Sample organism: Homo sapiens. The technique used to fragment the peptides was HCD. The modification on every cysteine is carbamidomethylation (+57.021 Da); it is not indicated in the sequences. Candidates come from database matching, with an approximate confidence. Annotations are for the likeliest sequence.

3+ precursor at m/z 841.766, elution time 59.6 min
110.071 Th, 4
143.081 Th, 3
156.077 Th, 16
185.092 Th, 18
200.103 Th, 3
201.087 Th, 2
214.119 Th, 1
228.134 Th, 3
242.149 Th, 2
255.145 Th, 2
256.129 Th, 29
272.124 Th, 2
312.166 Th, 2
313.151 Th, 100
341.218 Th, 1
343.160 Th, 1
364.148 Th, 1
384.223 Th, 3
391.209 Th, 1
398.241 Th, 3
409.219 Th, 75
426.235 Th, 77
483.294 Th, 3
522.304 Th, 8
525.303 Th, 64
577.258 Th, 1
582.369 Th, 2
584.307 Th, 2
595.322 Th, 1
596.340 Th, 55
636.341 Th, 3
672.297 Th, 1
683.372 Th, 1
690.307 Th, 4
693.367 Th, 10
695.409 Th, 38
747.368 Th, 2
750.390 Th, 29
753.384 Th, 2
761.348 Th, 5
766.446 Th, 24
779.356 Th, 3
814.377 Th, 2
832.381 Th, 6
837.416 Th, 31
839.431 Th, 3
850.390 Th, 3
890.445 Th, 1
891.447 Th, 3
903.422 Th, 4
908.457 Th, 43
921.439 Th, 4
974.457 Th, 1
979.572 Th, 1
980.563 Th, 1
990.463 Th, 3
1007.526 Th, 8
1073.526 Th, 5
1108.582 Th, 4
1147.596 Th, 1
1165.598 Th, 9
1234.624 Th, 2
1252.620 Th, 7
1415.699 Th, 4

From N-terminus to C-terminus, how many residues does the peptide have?
A total of 28 residues.

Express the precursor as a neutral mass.
The m/z less the proton mass (1.00728), all multiplied by 3, is 2522.276 Da.

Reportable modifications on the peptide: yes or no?
Yes - acetylation on the N-terminus.

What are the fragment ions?
110.071 imm. H, 143.081 internal-AA, 156.077 y1, 185.092 b2, 200.103 internal-AAG, 201.087 internal-AE, 214.119 internal-AAA, 228.134 a3, 242.149 internal-AGL, 255.145 y2, 256.129 b3, 272.124 internal-AAE, 312.166 y3, 313.151 b4, 341.218 internal-AGLV, 343.160 internal-AAAE, 364.148 internal-AEY, 391.209 y4-H2O, 398.241 a5, 409.219 y4, 426.235 b5, 522.304 y5, 525.303 b6, 596.340 b7, 636.341 y6, 693.367 y7, 695.409 b8, 750.390 y8, 766.446 b9, 837.416 y9, 890.445 y10-H2O, 908.457 y10, 1007.526 y11, 1147.596 y13-H2O, 1165.598 y13, 1234.624 y14-H2O, 1252.620 y14

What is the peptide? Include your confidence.
(+42.01)-AAAGLVAVAAAAEYSGTVASGGNLPGVH (confidence 0.99)

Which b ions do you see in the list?
b2, b3, b4, b5, b6, b7, b8 and b9.

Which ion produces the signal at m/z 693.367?
The m/z 693.367 peak is y7, meaning the last 7 residues (GNLPGVH), charge 1+.